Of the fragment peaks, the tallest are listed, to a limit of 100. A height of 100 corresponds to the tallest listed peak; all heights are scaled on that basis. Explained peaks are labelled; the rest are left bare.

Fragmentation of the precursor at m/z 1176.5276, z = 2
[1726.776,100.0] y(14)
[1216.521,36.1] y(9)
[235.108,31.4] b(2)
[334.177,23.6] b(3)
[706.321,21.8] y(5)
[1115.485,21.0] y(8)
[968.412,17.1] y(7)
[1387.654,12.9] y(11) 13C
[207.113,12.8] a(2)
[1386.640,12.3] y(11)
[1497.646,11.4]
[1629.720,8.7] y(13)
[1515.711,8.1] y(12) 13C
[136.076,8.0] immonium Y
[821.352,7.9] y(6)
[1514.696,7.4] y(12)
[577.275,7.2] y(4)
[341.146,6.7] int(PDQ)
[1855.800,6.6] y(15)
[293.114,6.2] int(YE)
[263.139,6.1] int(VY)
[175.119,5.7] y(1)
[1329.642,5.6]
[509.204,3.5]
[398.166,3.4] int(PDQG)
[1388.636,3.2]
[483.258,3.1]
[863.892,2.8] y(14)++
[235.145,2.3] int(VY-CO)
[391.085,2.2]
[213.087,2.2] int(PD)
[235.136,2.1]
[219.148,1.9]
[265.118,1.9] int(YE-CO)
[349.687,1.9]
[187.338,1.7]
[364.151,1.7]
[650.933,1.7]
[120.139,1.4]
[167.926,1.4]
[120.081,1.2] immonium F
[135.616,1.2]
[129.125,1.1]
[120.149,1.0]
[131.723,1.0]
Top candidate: SFVYEPDQGLTFFDEC[+57.0215]IER - 99%
Elemental formula: C106H150N24O35S | Mass error: -0.4 ppm | Matched intensity: 89% | Bonds covered: 14 of 18 | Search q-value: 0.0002 | Observed mass: 2351.041 Da

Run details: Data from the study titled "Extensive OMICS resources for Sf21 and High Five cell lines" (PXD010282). Species listed for the study: Spodoptera frugiperda and Trichoplusia ni. Cleavage enzyme: trypsin. The peak lists were processed by MaxQuant, which moves fragments of known charge to their 1+ m/z.